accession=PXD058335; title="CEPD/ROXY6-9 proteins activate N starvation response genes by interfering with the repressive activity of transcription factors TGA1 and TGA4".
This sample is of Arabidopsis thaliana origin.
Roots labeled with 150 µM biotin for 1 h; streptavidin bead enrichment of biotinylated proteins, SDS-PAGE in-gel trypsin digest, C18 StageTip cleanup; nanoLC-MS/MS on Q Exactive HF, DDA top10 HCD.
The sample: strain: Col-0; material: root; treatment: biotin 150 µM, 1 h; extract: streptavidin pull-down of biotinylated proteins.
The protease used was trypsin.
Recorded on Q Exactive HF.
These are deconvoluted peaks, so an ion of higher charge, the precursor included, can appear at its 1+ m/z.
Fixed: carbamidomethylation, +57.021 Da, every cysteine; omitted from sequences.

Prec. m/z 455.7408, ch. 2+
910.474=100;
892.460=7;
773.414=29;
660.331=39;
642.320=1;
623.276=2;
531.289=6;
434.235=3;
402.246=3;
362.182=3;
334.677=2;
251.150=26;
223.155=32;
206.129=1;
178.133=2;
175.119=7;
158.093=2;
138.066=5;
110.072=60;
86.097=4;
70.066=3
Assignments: {"910.474": "prec", "110.072": "immonium H", "660.331": "y(5)", "223.155": "a(2)", "773.414": "y(6)", "251.150": "b(2)", "175.119": "y(1)", "531.289": "y(4)", "86.097": "immonium L/I", "402.246": "y(3)", "362.182": "b(3)-18", "623.276": "b(5)", "158.093": "y(1)-17", "642.320": "y(5)-18"}
Putative peptide: HLEENLR
Probability: 99%
Other candidates: none close
PTMs: none
Monoisotopic mass: 909.4668 Da
Error: +0.2 ppm
Intensity explained: 93%
Cleavages seen: 6 of 6
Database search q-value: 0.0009
Precursor neutral mass: 909.467 Da